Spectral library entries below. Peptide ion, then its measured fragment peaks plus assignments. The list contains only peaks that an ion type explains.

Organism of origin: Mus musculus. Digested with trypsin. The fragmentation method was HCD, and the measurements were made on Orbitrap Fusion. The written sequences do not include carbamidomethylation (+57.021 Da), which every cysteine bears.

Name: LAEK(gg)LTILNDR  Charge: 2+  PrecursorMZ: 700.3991
102.055 (3.42) [E immonium]
157.134 (11.43) [a2]
175.119 (14.42) [y1]
185.128 (13.67) [b2]
215.139 (3.45) [int. LT]
290.147 (3.34) [y2]
314.174 (3.81) [b3]
354.179 (6.84) [int. EK(gg)-H2O]
372.190 (8.26) [int. EK(gg)]
387.165 (4.08) [y3-NH3]
404.191 (13.78) [y3]
443.228 (8.87) [int. AEK(gg)]
485.274 (3.90) [int. EK(gg)L]
517.272 (37.45) [y4]
543.818 (8.19) [y8²⁺]
556.312 (11.35) [b4]
599.336 (9.17) [y9-H2O²⁺]
630.356 (30.37) [y5]
669.393 (5.31) [b5]
731.405 (100.00) [y6]
752.433 (6.39) [b6-H2O]
770.448 (4.42) [b6]
826.478 (7.14) [y7-H2O]
844.489 (90.53) [y7]
883.524 (3.33) [b7]
1086.626 (23.99) [y8]
1215.670 (19.43) [y9]
1286.710 (4.15) [y10]
Posterior probability: 99%

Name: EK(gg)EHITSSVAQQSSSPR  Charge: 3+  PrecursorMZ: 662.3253
175.118 (11.56) [y1]
200.104 (13.66) [int. AQ]
272.173 (14.77) [y2]
359.204 (12.22) [y3]
386.192 (17.32) [y7-H2O²⁺]
446.236 (43.30) [y4]
504.743 (13.71) [b8-H2O²⁺]
513.744 (11.37) [b8²⁺]
533.267 (100.00) [y5]
638.295 (11.18) [b4]
733.375 (12.38) [b5-H2O]
751.374 (29.92) [b5]
772.361 (36.37) [y7-NH3]
789.388 (75.31) [y7]
843.398 (27.86) [y8-NH3]
852.412 (18.48) [b6]
860.424 (80.52) [y8]
939.453 (10.38) [b7]
1008.475 (30.08) [b8-H2O]
1026.489 (28.71) [b8]
1046.531 (12.76) [y10]
1107.552 (19.78) [b9-H2O]
1125.554 (13.29) [b9]
1126.551 (17.22) [b9 iso1]
1178.585 (18.11) [b10-H2O]
1196.582 (26.35) [b10]
1324.666 (11.91) [b11]
Posterior probability: 99%

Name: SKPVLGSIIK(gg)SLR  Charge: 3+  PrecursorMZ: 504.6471
169.133 (53.44) [int. PV-CO]
171.113 (6.99) [int. LG]
175.119 (17.00) [y1]
197.128 (49.48) [int. PV]
198.123 (10.46) [b2-H2O]
199.108 (3.99) [b2-NH3]
216.134 (31.68) [b2]
288.203 (7.41) [y2]
309.190 (5.94) [y4²⁺]
310.213 (14.88) [int. PVL]
365.731 (15.91) [y5²⁺]
375.235 (43.21) [y3]
454.265 (12.10) [int. PVLGS]
550.843 (8.28) [y9²⁺]
560.351 (3.58) [b10-H2O²⁺]
567.348 (7.99) [int. PVLGSI]
582.361 (6.11) [b6]
617.373 (100.00) [y4]
639.898 (4.09) [y11-H2O²⁺]
648.903 (28.65) [y11²⁺]
651.382 (11.94) [b7-H2O]
652.368 (5.18) [b7-NH3]
669.393 (21.97) [b7]
730.457 (84.93) [y5]
754.483 (3.76) [a8]
764.463 (7.05) [b8-H2O]
782.479 (18.63) [b8]
843.542 (20.80) [y6]
895.566 (4.58) [b9]
930.574 (21.68) [y7]
969.585 (4.25) [y8-H2O]
987.595 (70.70) [y8]
1082.677 (5.09) [y9-H2O]
1100.679 (91.89) [y9]
1199.749 (9.22) [y10]
Posterior probability: 95%